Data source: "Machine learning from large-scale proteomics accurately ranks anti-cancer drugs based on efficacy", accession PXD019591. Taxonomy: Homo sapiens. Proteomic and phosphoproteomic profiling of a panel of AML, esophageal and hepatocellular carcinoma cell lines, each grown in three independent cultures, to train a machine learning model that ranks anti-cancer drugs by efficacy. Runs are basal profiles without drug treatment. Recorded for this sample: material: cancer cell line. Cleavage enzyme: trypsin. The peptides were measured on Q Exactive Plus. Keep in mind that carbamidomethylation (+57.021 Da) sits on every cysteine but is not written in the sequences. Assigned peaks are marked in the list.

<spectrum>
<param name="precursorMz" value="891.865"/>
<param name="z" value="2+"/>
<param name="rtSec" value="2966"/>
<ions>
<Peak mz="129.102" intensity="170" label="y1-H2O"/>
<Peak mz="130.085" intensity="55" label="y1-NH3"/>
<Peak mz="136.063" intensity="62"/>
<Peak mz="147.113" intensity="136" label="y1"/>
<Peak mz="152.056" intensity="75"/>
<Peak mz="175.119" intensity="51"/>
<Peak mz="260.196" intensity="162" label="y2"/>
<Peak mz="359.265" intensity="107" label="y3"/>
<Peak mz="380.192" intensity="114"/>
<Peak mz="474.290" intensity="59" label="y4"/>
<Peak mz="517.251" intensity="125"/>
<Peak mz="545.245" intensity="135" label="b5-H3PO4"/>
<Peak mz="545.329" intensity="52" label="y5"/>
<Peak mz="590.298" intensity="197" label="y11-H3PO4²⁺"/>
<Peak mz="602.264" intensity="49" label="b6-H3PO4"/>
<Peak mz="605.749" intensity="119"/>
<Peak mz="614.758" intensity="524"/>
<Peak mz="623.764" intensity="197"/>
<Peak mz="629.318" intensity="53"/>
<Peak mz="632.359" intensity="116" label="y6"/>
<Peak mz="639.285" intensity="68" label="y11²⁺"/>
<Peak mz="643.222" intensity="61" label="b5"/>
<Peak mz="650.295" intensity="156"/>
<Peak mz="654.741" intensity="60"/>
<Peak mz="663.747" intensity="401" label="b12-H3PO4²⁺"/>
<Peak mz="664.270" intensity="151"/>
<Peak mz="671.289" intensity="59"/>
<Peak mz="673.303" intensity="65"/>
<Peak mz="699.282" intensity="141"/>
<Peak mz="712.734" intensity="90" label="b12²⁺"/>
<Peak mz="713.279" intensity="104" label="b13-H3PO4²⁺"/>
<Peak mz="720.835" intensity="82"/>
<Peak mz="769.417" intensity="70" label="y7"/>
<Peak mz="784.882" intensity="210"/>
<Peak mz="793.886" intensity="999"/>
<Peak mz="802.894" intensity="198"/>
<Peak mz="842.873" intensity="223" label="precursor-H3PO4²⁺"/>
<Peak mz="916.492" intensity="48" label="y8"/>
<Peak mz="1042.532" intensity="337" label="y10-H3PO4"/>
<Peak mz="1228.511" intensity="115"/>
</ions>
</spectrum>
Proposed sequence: (pyro)-QNS(ph)LHGS(ph)FHSADVLK 99%
Formula: C71H109N21O29P2; Theoretical neutral mass: 1781.7175 Da; Cleavages seen: 10 of 14; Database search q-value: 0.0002